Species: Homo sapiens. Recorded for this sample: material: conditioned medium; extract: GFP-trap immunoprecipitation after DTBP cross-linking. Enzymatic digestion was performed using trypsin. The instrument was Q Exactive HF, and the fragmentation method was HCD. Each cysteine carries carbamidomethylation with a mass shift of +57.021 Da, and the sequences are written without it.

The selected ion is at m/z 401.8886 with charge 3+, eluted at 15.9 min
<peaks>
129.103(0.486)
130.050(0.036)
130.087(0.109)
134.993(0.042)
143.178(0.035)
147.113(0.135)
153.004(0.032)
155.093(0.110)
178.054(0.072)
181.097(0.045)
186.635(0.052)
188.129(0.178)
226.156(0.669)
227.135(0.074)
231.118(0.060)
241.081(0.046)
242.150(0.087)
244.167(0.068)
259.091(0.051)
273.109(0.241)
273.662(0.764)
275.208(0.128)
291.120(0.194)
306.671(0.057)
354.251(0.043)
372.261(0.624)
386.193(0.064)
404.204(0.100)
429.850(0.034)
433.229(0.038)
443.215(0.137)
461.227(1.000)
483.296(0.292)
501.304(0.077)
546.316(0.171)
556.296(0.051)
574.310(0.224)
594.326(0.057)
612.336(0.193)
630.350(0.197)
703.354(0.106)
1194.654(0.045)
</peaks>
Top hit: HH[Oxidation]LGLEEPKK (uncertain) / H[Oxidation]HLGLEEPKK (outside chance)
The fragments leave the site open.
Observed mass: 1202.644 Da
Annotation for the leading candidate: y1 +K at 147.113, y2 +K at 275.208, y3 +P at 372.261, y3^2 at 186.635, y4 +E at 501.304, y5 +E at 630.350, b2 +HH[Oxidation] at 291.120, b3 +L at 404.204, b4 +G at 461.227, b4^2 at 231.118, b5 +L at 574.310, b6 +E at 703.354, y1-H2O at 129.103, y1-NH3 at 130.087, y3-H2O at 354.251, y4-H2O at 483.296, y4-H2O^2 at 242.150, y5-H2O at 612.336, y5-H2O^2 at 306.671, b2-H2O at 273.109, b3-H2O at 386.193, b4-H2O at 443.215, b5-H2O at 556.296, a4 at 433.229, a5 at 546.316, internal PK at 226.156, internal EE-H2O at 241.081, internal EE at 259.091